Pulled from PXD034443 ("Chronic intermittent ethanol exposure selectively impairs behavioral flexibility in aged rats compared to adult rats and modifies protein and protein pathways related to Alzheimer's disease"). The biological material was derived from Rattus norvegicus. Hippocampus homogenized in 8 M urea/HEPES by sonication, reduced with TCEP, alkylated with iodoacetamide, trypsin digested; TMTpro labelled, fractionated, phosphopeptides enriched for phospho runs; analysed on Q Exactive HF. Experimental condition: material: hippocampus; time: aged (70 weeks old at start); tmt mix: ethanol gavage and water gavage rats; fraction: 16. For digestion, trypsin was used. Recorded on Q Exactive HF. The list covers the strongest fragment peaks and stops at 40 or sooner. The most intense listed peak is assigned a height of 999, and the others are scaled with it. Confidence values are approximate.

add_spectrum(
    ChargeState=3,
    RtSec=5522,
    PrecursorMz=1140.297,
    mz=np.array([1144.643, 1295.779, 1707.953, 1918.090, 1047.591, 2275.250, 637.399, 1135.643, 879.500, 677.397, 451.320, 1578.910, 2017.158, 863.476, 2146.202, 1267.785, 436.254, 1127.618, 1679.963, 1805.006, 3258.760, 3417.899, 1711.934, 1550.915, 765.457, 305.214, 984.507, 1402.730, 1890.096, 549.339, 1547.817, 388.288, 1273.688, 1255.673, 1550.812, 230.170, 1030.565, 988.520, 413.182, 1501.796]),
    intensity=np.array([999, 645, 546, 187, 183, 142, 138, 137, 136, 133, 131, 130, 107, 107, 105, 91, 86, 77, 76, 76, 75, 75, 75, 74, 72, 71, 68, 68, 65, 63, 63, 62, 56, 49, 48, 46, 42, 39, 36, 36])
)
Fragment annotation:
| m/z | ion |
|---|---|
| 451.320 | y_1 |
| 637.399 | y_2 |
| 765.457 | y_3 |
| 879.500 | y_4 |
| 1047.591 | y_6 |
| 1144.643 | y_7 |
| 1273.688 | y_8 |
| 1402.730 | y_9 |
| 1501.796 | y_10 |
| 1711.934 | y_12 |
| 436.254 | b_1 |
| 549.339 | b_2 |
| 677.397 | b_3 |
| 863.476 | b_4 |
| 1295.779 | b_5 |
| 1578.910 | b_7 |
| 1707.953 | b_8 |
| 1805.006 | b_9 |
| 1918.090 | b_10 |
| 2017.158 | b_11 |
| 2146.202 | b_12 |
| 2275.250 | b_13 |
| 1030.565 | y_6-NH3 |
| 1127.618 | y_7-NH3 |
| 1255.673 | y_8-H2O |
| 1267.785 | a_5 |
| 1550.915 | a_7 |
| 1679.963 | a_8 |
| 1890.096 | a_10 |
| 413.182 | internal PWE |
| 305.214 | intact tag |
Possible identities:
1. [TMTpro]-MLQWK[TMTpro]PWEPLVEEPPANQWK[TMTpro] - confident, 99%
Molecular formula: C143[13C]21H247N31[15N]6O39S; Calculated monoisotopic mass: 3417.8729 Da; Explained intensity: 89%; Bonds covered: 17 of 19; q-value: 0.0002; From protein: NADH dehydrogenase [ubiquinone] 1 alpha subcomplex subunit 5 (Ndufa5, Q63362); Protein positions: 94-113; Taxon: Rattus norvegicus; Neutral mass: 3417.869 Da